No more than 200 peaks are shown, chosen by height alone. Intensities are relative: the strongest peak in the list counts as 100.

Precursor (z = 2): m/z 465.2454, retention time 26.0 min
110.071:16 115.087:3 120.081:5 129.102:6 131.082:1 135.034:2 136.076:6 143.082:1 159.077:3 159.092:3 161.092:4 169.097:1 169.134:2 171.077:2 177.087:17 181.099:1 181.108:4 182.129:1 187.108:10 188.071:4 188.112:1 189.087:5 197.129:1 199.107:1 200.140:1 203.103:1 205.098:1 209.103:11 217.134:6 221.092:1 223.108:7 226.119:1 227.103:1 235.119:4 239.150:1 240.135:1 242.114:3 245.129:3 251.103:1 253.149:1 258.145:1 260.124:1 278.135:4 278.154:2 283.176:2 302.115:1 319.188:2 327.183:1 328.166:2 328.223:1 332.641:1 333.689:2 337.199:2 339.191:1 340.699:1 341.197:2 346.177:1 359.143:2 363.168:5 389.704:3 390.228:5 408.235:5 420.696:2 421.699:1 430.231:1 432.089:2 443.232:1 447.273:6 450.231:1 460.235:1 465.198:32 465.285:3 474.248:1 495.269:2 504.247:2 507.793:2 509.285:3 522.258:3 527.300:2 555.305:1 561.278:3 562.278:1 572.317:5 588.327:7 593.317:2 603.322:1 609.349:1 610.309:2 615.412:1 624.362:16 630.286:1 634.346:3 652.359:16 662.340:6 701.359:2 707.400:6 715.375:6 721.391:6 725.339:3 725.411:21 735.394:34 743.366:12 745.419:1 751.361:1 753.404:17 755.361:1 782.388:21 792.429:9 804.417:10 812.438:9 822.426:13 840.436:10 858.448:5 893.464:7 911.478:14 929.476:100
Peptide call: HAKAPFTSA, 0.99
Mods: none
Molecular formula: C42H64N12O12
Precursor error: -0.4 ppm
Share of listed intensity explained: 38%
Backbone bonds with an ion: 8 of 8
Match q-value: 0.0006
Source protein: Brefeldin A-inhibited guanine nucleotide-exchange protein 2 (ARFGEF2, Q9Y6D5)
Residues: 876-884
Taxon: Homo sapiens
Order not fixed by the main ion series: none
Fragment matches:
mz,ion
177.087,y2
278.135,y3
522.258,y5
721.391,y7
792.429,y8
209.103,b2
337.199,b3
408.235,b4
253.149,b5++
652.359,b6
753.404,b7
840.436,b8
159.077,y2-H2O
260.124,y3-H2O
504.247,y5-H2O
319.188,b3-H2O
390.228,b4-H2O
634.346,b6-H2O
735.394,b7-H2O
822.426,b8-H2O
181.108,a2
624.362,a6
725.411,a7
812.438,a8
328.166,internal PFT-H2O
346.177,internal PFT
110.071,Imm-H
120.081,Imm-F

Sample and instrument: Sample organism: Homo sapiens. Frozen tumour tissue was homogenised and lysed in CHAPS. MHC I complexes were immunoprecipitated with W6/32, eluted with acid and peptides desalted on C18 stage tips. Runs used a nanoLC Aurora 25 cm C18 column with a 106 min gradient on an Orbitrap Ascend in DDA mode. Sample details: material: primary tumor tissue (colon); clinical group: colorectal adenocarcinoma; extract: HLA class I peptides (W6/32 immunoprecipitation). Sample preparation did not include digestion with a protease. Tandem mass spectra were obtained on Orbitrap Ascend.